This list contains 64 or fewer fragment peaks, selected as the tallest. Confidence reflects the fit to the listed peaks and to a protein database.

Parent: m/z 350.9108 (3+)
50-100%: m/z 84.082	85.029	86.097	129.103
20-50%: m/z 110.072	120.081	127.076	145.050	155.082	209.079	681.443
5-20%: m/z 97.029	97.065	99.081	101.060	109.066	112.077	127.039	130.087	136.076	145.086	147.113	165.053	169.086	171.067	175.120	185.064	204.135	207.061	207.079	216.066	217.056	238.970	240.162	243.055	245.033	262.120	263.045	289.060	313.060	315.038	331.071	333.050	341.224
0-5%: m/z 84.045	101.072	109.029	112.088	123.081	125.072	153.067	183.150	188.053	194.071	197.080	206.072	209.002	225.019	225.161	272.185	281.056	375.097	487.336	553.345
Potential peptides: {"LKKPLRPAK": 0.90}
Error: +3.1 ppm | Intensity explained: 33% | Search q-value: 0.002 | From protein: Anthranilate synthase component 1 (trpE, A0A0K2GCN8) | Location: 205-213 | Neutral mass: 1049.711 Da | Order not fixed by the main ion series: L1-K3, P4-A8
Peak assignments: 129.10 y1-H2O; 84.08 K-NH3 immonium; 86.10 L/I immonium; 681.44 y6; 130.09 y1-NH3; 147.11 y1; 341.22 y6++; 112.09 R-NH3 immonium; 225.16 b2-NH3

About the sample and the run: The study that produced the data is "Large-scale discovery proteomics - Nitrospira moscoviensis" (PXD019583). Material from Nitrospira moscoviensis was analysed. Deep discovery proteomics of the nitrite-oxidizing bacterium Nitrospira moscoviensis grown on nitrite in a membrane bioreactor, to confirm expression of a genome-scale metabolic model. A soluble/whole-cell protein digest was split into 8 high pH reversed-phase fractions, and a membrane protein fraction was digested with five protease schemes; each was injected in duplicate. Recorded for this sample: strain: M-1; genome: NZ_CP011801.1; material: cells; medium: NOB mineral salts medium with nitrite; setting: membrane bioreactor, steady state; extract: membrane protein fraction (DDM solubilised). Proteolytic enzyme: trypsin. Spectra from Q Exactive.